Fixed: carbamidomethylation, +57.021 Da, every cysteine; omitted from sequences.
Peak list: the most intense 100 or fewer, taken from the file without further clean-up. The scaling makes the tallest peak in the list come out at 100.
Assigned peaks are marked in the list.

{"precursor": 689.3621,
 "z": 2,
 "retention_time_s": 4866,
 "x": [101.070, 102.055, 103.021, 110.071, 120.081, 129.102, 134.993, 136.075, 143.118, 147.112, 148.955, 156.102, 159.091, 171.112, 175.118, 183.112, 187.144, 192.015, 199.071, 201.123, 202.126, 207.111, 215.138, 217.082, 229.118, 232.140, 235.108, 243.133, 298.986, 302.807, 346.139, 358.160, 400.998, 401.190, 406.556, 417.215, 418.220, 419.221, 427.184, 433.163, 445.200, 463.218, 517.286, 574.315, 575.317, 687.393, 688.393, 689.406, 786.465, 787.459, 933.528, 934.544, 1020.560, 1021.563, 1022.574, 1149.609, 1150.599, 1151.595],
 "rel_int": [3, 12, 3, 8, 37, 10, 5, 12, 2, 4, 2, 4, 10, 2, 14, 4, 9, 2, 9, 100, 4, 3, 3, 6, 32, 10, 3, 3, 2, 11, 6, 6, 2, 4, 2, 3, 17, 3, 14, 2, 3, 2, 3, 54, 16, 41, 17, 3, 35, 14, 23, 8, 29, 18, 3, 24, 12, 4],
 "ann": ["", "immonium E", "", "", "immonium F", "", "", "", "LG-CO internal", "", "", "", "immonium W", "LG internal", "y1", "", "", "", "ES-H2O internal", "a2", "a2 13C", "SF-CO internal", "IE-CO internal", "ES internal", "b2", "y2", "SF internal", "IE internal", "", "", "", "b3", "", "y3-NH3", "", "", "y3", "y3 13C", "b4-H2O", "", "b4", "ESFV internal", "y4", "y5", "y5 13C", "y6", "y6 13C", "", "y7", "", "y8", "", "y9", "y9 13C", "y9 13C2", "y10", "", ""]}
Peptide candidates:
1. DIESFVLGVWGR: secure
Mods: none | Elemental formula: C64H96N16O18 | Precursor error: +0.6 ppm | Backbone bonds with an ion: 10 of 11 | Observed mass: 1376.710 Da | Cleavage: one end was not made by the enzyme | Order not fixed by the main ion series: D1-I2

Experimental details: The sample was sourced from Homo sapiens. Sample conditions: material: left anterior descending coronary artery, proximal segment. Cleavage enzyme: trypsin. Acquired on Q Exactive HF with HCD.